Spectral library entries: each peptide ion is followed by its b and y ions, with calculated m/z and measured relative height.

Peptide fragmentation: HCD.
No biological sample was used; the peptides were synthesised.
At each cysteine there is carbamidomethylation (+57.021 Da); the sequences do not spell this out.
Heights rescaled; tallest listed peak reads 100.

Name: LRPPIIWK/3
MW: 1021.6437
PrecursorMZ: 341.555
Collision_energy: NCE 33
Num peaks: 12
147.113 30 y1+
232.653 5 b4++
270.192 52 b2+
333.192 59 y2+
367.245 100 b3+
377.237 1 y6++
446.276 19 y3+
455.287 2 y7++
464.298 3 b4+
559.360 2 y4+
577.382 16 b5+
656.413 3 y5+

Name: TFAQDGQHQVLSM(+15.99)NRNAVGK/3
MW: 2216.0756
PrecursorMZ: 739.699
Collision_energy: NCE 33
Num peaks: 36
147.113 15 y1+
204.134 39 y2+
249.123 100 b2+
303.203 7 y3+
320.160 25 b3+
374.240 5 y4+
448.219 5 b4+
488.283 2 y5+
507.225 4 b9++
553.293 6 y10++
563.246 5 b5+
602.827 4 y11++
620.267 2 b6+
644.384 5 y6+
666.856 7 y12++
735.386 27 y13++
748.326 5 b7+
758.427 7 y7+
799.415 4 y14++
827.926 46 y15++
865.407 5 b15++
885.439 55 y16++
905.462 6 y8+
922.429 6 b16++
949.469 24 y17++
957.947 10 b17++
984.987 89 y18++
992.494 23 y9+
1007.482 8 b18++
1035.992 2 b19++
1058.521 2 y19++
1105.578 15 y10+
1112.512 5 b10+
1204.647 12 y11+
1225.596 2 b11+
1332.705 7 y12+

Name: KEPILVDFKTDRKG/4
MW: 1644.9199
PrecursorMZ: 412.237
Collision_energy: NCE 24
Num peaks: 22
180.621 2 y3++
258.145 7 b2+
284.496 4 y7+++
291.186 1 b5++
322.838 2 y8+++
352.706 6 y6++
355.198 7 b3+
355.861 9 y9+++
360.235 3 y3+
393.556 5 y10+++
426.240 35 y7++
463.601 4 y12+++
468.282 57 b4+
483.754 82 y8++
533.288 100 y9++
576.310 15 y5+
581.366 25 b5+
589.830 36 y10++
646.372 2 y11++
704.405 5 y6+
851.473 2 y7+
966.500 2 y8+